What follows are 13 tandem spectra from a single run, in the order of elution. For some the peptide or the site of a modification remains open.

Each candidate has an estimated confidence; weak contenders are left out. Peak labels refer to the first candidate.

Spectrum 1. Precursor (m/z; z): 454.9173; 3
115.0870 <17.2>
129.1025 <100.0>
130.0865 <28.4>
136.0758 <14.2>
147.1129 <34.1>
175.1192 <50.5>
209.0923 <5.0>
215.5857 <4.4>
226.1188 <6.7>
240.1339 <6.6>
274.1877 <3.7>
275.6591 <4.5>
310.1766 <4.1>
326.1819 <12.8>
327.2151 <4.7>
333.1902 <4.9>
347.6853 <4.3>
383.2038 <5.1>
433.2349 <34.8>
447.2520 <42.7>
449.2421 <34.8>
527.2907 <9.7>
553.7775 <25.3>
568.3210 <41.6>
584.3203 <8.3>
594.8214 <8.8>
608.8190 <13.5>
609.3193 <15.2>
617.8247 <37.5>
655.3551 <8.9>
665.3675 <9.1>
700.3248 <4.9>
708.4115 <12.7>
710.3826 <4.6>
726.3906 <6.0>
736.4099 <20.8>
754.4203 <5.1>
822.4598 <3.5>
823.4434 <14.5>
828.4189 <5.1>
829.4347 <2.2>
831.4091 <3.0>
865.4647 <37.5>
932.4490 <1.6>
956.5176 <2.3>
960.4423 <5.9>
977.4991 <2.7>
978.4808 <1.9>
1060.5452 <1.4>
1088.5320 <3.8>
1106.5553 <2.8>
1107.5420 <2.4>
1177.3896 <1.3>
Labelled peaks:
147.1129 y1 +K
310.1766 y2 +Y
977.4991 y8
1106.5553 y9 +E
553.7775 y9^2
617.8247 y10^2 +K
129.1025 b2^2 +KK
956.5176 b8
527.2907 b9^2 +P
608.8190 b10^2 +Y
130.0865 y1-17
1088.5320 y9-18
449.2421 p-17^3
136.0758 imm(Y)
609.3193 b10^2+i
Match: KKEGERVEPYK, probability 99%
Elemental formula: C60H99N17O19
Theoretical neutral mass: 1361.7303 Da

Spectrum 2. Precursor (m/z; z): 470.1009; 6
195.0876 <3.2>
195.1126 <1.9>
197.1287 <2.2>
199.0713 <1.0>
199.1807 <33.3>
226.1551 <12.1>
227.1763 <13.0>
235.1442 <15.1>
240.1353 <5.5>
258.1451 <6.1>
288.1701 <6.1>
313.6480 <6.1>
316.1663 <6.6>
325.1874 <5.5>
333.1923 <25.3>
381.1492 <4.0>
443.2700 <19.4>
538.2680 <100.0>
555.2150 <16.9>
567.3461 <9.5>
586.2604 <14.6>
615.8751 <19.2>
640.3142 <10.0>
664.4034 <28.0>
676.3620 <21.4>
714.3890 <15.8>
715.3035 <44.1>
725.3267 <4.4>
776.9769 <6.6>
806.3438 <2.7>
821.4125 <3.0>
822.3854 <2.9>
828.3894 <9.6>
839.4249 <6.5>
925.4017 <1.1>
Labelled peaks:
567.3461 y10^2
615.8751 y11^2 +P
664.4034 y12^2 +P
443.2700 y12^3
776.9769 y14^2 +PK
555.2150 b6
725.3267 b8 +VA
925.4017 b10 +AE
226.1551 y2-18
381.1492 HAGD internal
Match: SSHAGDVAAEKPIPKPPPAKPSRPRPK, probability 90%
Elemental formula: C125H207N39O35
Theoretical neutral mass: 2814.5617 Da

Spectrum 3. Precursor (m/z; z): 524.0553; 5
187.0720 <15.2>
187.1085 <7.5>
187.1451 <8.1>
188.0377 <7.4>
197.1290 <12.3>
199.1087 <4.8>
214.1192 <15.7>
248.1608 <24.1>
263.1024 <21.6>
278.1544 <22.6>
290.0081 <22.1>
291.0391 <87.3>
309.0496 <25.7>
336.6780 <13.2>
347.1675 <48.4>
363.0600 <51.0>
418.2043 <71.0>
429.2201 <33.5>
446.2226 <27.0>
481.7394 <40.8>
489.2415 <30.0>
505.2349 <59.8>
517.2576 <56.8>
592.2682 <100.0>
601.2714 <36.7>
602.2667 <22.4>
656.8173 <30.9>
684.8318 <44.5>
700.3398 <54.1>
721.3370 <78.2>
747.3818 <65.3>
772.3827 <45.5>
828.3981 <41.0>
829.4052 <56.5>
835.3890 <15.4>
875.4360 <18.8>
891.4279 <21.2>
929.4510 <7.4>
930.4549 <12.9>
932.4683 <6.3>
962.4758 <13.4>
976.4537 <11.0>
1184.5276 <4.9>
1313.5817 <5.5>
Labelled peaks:
278.1544 y2 +MK
891.4279 y8
446.2226 y8^2
962.4758 y9 +A
481.7394 y9^2
517.2576 y10^2 +A
656.8173 b12^2
721.3370 b13^2 +E
214.1192 AAA internal
Match: KAEQQQREEAGGEAAAAAAERGEMK, probability 90%
Elemental formula: C104H174N36O41S
Theoretical neutral mass: 2615.2358 Da

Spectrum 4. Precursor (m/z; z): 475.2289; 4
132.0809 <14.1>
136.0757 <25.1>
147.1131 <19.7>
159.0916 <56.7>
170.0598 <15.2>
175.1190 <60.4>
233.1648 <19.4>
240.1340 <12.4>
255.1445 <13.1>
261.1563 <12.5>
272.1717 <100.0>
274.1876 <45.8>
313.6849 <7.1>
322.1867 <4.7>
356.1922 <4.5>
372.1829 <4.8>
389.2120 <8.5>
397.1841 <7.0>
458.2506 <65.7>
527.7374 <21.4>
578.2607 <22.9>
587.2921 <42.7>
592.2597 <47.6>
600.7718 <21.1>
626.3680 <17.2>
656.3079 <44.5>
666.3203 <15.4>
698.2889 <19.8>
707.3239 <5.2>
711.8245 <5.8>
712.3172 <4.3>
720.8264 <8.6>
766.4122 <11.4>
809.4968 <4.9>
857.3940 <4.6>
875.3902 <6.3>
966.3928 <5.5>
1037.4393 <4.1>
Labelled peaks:
175.1190 y1 +R
272.1717 y2 +P
458.2506 y3 +W
587.2921 y4 +E
397.1841 b3 +[Gln->pyro-Glu]-QRE
698.2889 b5 +WD
527.7374 b8^2 +REA
592.2597 b9^2 +E
656.3079 b10^2 +K
720.8264 b11^2 +E
255.1445 y2-17
1037.4393 b8-17
711.8245 b11-18^2
712.3172 b11-17^2
159.0916 imm(W)
Match: [Gln->pyro-Glu]-QREWDREAEKEWPR, probability 99%
Elemental formula: C83H120N26O26
Theoretical neutral mass: 1896.8867 Da

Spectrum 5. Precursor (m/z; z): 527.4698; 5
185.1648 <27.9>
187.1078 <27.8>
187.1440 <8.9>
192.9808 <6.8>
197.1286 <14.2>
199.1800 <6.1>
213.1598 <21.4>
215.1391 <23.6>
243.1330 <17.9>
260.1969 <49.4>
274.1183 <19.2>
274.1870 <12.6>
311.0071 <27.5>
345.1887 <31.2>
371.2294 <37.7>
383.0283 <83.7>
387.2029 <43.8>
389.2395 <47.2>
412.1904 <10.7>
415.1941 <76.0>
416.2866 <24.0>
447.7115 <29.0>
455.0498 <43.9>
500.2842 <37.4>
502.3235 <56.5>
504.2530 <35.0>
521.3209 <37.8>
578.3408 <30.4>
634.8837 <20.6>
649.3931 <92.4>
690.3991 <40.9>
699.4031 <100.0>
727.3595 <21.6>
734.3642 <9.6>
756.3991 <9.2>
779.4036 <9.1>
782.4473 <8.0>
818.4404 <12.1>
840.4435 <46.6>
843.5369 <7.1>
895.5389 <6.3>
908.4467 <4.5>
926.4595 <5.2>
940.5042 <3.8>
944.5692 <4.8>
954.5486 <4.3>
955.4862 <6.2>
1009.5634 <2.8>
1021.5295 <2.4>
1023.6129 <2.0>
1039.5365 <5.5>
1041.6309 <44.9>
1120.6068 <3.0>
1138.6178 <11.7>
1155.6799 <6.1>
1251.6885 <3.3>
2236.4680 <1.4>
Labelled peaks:
274.1870 y2 +VR
818.4404 y7
955.4862 y8 +H
345.1887 b3 +RTS
940.5042 b8
908.4467 b15^2
Match: RTSPFLTHQVFNSYHSETNLVR, probability 60%

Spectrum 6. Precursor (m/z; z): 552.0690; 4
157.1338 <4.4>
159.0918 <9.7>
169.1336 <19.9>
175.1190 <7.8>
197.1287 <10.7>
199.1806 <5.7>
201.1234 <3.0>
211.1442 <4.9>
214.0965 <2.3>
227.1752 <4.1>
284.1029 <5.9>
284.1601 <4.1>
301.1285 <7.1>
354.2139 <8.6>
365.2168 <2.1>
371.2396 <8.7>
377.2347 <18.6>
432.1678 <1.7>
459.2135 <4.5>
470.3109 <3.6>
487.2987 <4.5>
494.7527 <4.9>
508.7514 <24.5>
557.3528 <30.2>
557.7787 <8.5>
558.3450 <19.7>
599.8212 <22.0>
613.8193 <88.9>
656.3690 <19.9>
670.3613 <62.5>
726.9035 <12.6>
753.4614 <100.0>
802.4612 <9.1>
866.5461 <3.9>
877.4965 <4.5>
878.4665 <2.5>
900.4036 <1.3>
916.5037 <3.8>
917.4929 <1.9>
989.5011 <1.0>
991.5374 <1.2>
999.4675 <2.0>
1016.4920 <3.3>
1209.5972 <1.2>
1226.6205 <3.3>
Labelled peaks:
175.1190 y1 +R
371.2396 y3 +PV
470.3109 y4 +V
753.4614 y7 +PVS
377.2347 y7^2
866.5461 y8 +I
459.2135 b8^2
1016.4920 b9 +V
508.7514 b9^2
1226.6205 b11 +PL
613.8193 b11^2
670.3613 b12^2 +I
726.9035 b13^2 +I
354.2139 y3-17
900.4036 b8-17
999.4675 b9-17
1209.5972 b11-17
169.1336 VP-28 internal
197.1287 VP internal
199.1806 LI-28 internal
211.1442 PL internal
227.1752 LI internal
284.1601 PVS internal
Match: RAREESGMVPLIIPVSVPVR, probability 90%
Elemental formula: C97H169N29O27S
Theoretical neutral mass: 2204.2463 Da

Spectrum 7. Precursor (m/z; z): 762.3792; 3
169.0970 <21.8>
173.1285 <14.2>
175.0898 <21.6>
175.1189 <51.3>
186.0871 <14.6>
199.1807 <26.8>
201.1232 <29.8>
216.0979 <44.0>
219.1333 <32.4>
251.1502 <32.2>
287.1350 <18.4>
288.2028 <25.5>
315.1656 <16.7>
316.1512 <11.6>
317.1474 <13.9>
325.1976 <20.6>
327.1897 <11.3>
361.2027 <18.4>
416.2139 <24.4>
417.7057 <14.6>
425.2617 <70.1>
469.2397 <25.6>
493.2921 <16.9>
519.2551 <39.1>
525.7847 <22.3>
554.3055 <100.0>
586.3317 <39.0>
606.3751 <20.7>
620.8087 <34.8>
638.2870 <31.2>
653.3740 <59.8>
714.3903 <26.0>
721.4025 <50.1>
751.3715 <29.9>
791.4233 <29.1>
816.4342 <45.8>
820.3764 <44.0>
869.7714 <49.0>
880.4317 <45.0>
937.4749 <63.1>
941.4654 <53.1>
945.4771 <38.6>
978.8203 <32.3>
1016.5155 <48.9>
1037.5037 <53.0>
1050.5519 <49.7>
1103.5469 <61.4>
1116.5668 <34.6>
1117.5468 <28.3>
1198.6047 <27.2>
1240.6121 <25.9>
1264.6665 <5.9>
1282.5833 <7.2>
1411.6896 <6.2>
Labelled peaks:
219.1333 y2 +TV
251.1502 b2 +IH
638.2870 b6
751.3715 b7 +L
1037.5037 b10 +TNA
519.2551 b10^2
1282.5833 b12 +MN
820.3764 b16^2
201.1232 y2-18
315.1656 y3-18
316.1512 y3-17
416.2139 y4-18
417.7057 b8-18^2
287.1350 TNA internal
317.1474 TNT internal
Match: IHSGENLTNAMNATNALVTNTV, probability 90%
Elemental formula: C94H157N29O35S
Theoretical neutral mass: 2284.1118 Da

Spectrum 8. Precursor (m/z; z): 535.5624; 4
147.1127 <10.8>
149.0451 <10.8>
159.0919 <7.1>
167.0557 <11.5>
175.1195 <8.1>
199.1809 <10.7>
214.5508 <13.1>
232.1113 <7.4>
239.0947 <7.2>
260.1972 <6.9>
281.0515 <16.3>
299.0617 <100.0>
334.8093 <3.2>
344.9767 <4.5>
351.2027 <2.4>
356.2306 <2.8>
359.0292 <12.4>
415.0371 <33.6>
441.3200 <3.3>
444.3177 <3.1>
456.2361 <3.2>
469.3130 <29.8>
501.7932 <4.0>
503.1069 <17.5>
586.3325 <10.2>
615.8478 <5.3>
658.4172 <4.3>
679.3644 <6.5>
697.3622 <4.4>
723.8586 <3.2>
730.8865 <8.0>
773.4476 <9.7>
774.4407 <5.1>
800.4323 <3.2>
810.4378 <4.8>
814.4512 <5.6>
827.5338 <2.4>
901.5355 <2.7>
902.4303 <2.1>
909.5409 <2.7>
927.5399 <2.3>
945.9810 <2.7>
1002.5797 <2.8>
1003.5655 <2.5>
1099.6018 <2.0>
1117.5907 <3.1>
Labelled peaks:
147.1127 y1 +K
260.1972 y2 +L
444.3177 y4 +AL
658.4172 y6 +VD
773.4476 y7 +D
901.5355 y8 +K
1002.5797 y9 +T
501.7932 y9^2
1117.5907 y10 +D
615.8478 y11^2 +L
730.8865 y13^2 +TE
469.3130 b5
909.5409 b9
1099.6018 y10-18
441.3200 a5
Match: KGLIGPLTELDTKDVDALLK, probability 99%
Elemental formula: C96H167N23O31
Theoretical neutral mass: 2138.2198 Da

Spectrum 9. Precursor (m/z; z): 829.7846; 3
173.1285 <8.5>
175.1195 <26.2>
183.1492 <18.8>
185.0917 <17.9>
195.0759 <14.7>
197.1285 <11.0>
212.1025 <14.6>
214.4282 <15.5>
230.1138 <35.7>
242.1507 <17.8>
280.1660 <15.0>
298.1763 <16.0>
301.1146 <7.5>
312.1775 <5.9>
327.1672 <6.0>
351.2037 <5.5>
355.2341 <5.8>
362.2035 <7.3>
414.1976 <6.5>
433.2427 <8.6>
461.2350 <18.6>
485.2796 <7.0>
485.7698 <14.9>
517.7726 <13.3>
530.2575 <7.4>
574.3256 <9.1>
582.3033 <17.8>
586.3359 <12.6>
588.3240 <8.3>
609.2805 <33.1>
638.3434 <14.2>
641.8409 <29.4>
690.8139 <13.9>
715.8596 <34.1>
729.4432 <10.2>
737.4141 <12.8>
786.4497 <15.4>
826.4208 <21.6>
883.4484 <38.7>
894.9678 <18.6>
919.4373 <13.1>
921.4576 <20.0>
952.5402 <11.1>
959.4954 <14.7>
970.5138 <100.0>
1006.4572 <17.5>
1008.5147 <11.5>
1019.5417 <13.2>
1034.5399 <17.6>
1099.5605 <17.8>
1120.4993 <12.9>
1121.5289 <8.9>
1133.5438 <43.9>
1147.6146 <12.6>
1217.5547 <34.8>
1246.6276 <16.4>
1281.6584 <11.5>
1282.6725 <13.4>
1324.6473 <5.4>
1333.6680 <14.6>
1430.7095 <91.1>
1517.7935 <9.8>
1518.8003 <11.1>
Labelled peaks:
351.2037 y3 +GFK
729.4432 y7
786.4497 y8 +G
485.7698 y10^2 +PS
1099.5605 y11 +E
921.4576 b11
461.2350 b11^2
1034.5399 b12 +L
517.7726 b12^2
1147.6146 b13 +L
574.3256 b13^2
638.3434 b14^2 +Q
1517.7935 b16 +LE
952.5402 y10-18
212.1025 b4-17^2
1518.8003 b16+i
Match: GREPGAGPGAALLQLEPSGPPALGFK, probability 90%
Elemental formula: C112H179N31O33
Theoretical neutral mass: 2486.3282 Da
Looks chimeric with: TQPSLYSGPFPFYR, charge 2, m/z 830.41; its peaks: y1 175.1195, b2 230.1138, b3 327.1672, b4 414.1976, y4 582.3033, y6 826.4208, y7 883.4484, y9 1133.5438, y10 1246.6276, y12 1430.7095

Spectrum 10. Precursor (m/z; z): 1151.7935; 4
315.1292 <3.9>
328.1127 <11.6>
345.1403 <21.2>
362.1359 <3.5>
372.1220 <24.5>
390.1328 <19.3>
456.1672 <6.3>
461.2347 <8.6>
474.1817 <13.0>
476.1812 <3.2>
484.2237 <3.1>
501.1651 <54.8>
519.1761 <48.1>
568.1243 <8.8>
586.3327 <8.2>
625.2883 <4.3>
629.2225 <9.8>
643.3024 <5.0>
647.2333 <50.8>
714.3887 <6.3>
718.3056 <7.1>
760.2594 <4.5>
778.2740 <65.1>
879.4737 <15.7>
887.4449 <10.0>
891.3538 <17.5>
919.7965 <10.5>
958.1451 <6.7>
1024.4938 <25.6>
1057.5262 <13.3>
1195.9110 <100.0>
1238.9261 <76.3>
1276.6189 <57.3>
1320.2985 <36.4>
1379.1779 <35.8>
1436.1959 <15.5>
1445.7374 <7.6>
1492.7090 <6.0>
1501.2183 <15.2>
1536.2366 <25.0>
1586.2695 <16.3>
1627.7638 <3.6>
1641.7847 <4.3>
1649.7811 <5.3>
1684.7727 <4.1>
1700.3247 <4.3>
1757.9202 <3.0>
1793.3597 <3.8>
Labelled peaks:
461.2347 y4
1757.9202 y15
879.4737 y15^2
887.4449 y23^3
1379.1779 y24^2 +P
919.7965 y24^3
1436.1959 y25^2 +N
1536.2366 y27^2 +AE
1024.4938 y27^3
1057.5262 y28^3 +V
1649.7811 y29^2 +Q
1700.3247 y30^2 +T
390.1328 b3 +[Acetyl]-MES
519.1761 b4 +E
647.2333 b5 +Q
778.2740 b6 +M
891.3538 b7 +L
372.1220 b3-18
501.1651 b4-18
629.2225 b5-18
760.2594 b6-18
362.1359 a3
315.1292 EGQ internal
345.1403 SEQ internal
474.1817 ESEQ internal
476.1812 SEQM internal
Match: [Acetyl]-MESEQMLEGQTQVAENPHSEYGLTDSVERIVENEKINAEK, probability 90%
Elemental formula: C192H307N53O74S2
Theoretical neutral mass: 4603.1330 Da

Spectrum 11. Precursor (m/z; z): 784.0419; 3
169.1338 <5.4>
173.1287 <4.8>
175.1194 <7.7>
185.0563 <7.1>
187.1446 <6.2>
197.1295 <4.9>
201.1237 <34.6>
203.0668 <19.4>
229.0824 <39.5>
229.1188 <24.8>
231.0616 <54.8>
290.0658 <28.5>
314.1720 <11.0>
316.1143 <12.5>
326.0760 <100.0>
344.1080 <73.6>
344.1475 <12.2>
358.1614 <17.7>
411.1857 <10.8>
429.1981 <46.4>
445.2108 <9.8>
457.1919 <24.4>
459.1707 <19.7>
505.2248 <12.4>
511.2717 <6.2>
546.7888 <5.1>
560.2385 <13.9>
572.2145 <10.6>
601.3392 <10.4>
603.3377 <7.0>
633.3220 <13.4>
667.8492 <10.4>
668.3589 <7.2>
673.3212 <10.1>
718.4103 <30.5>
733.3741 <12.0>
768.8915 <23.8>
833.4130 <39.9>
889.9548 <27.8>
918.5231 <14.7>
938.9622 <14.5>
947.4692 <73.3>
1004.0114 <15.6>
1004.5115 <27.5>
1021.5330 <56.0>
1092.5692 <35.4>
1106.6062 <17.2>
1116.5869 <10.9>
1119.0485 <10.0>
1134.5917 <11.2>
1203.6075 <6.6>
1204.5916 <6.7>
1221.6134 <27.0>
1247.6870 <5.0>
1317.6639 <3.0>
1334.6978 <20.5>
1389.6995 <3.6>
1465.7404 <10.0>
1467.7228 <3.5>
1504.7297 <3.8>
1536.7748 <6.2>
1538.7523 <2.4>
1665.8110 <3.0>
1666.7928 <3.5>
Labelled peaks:
505.2248 y4
633.3220 y5 +K
1021.5330 y8 +PYK
511.2717 y8^2
1092.5692 y9 +A
546.7888 y9^2
1221.6134 y10 +E
1334.6978 y11 +L
667.8492 y11^2
1465.7404 y12 +M
733.3741 y12^2
1536.7748 y13 +A
768.8915 y13^2
1665.8110 y14 +E
833.4130 y14^2
889.9548 y15^2 +I
947.4692 y16^2 +D
1004.0114 y17^2 +I
229.0824 b2 +[Acetyl]-AD
344.1080 b3 +D
457.1919 b4 +I
1004.5115 y8-17
1203.6075 y10-18
1204.5916 y10-17
1317.6639 y11-17
938.9622 y16-17^2
316.1143 a3
429.1981 a4
201.1237 DI-28 internal
203.0668 DD-28 internal
229.1188 DI internal
231.0616 DD internal
314.1720 IEA internal
344.1475 DDI internal
358.1614 DIE internal
445.2108 IEAM internal
459.1707 DDID internal
Match: [Acetyl]-ADDIDIEAMLEAPYKKDENK, probability 99%
Elemental formula: C101H160N24O38S
Theoretical neutral mass: 2349.1046 Da

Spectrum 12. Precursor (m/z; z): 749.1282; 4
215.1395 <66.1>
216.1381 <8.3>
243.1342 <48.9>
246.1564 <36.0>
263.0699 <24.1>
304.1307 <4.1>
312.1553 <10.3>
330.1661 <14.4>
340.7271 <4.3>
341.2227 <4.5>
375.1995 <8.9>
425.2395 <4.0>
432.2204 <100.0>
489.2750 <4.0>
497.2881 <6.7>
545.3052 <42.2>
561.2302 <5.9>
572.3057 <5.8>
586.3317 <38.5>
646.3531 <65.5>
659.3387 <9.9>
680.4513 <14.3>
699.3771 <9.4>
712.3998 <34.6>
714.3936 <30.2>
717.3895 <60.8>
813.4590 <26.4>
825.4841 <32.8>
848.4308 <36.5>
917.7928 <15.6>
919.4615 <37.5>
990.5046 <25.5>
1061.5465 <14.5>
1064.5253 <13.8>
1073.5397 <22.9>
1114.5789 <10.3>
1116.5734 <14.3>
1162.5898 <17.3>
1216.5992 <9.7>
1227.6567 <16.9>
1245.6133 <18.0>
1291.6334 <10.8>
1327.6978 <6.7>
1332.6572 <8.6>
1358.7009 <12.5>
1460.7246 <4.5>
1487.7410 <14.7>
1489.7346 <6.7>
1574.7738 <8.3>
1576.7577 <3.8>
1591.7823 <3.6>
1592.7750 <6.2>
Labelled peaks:
246.1564 y2 +AR
375.1995 y3 +E
432.2204 y4 +G
545.3052 y5 +L
646.3531 y6 +T
717.3895 y7 +A
848.4308 y8 +M
919.4615 y9 +A
990.5046 y10 +A
1061.5465 y11 +A
1162.5898 y12 +T
1291.6334 y13 +E
917.7928 y26^3
243.1342 b2 +LE
330.1661 b3 +S
1114.5789 b10
1227.6567 b11 +L
1358.7009 b12 +M
1487.7410 b13 +E
1574.7738 b14 +S
1073.5397 b20^2
699.3771 y7-18
1489.7346 y15-17
312.1553 b3-18
425.2395 b4-18
1064.5253 b20-18^2
1216.5992 b23-17^2
215.1395 a2
304.1307 MAT internal
Match: LESLSDLERALMESKETAAAMATLGEAR, probability 99%
Elemental formula: C124H213N35O46S2
Theoretical neutral mass: 2992.4845 Da

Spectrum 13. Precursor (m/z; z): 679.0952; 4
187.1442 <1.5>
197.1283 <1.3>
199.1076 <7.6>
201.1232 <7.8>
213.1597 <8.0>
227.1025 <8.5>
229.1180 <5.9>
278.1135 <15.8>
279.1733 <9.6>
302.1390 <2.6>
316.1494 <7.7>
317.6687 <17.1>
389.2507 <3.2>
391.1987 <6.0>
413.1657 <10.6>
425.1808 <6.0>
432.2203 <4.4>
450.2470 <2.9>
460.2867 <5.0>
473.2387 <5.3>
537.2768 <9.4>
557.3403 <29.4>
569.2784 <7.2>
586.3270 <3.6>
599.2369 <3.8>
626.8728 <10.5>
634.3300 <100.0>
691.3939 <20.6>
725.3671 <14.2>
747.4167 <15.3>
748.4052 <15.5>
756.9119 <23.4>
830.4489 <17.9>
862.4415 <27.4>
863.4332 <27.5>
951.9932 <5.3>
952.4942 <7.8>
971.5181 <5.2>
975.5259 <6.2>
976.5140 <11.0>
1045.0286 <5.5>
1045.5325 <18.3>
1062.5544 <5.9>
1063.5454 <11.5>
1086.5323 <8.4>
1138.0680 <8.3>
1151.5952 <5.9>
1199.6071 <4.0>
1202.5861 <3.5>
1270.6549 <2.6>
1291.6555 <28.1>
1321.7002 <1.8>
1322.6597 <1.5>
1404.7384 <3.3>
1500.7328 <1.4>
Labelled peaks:
389.2507 y3 +TLR
460.2867 y4 +A
557.3403 y5 +P
279.1733 y5^2
626.8728 y11^2
691.3939 y12^2 +E
756.9119 y13^2 +M
830.4489 y14^2 +F
951.9932 y16^2 +DQ
1045.0286 y17^2 +W
1138.0680 y19^2 +GE
1202.5861 y20^2 +E
213.1597 b2 +IV
748.4052 y13-17^2
413.1657 PEGE internal
952.4942 y16^2+i
Match: IVPEGEWDQFMESLREPLPATLR, probability 99%
Elemental formula: C122H189N31O37S
Theoretical neutral mass: 2712.3581 Da
Looks chimeric with: KFDPFLDLSLDIPSQFR, charge 3, m/z 680.03; its peaks: b3 391.1987, y3 450.2470, y4 537.2768, y5 634.3300, y6 747.4167, y7 862.4415, b7 863.4332, y8 975.5259, b8 976.5140, y9 1062.5544, b9 1063.5454, b11 1291.6555, b12 1404.7384

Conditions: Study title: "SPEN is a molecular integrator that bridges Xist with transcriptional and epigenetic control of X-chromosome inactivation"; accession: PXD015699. Organism(s): Mus musculus. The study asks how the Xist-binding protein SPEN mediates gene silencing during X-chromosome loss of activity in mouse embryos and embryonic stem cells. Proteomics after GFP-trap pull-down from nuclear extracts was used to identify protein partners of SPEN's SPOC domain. Recorded for this sample: material: nuclear extract; extract: GFP-trap immunoprecipitate. The sample was digested using trypsin. Fragmentation was carried out by HCD, with Q Exactive HF-X as the instrument.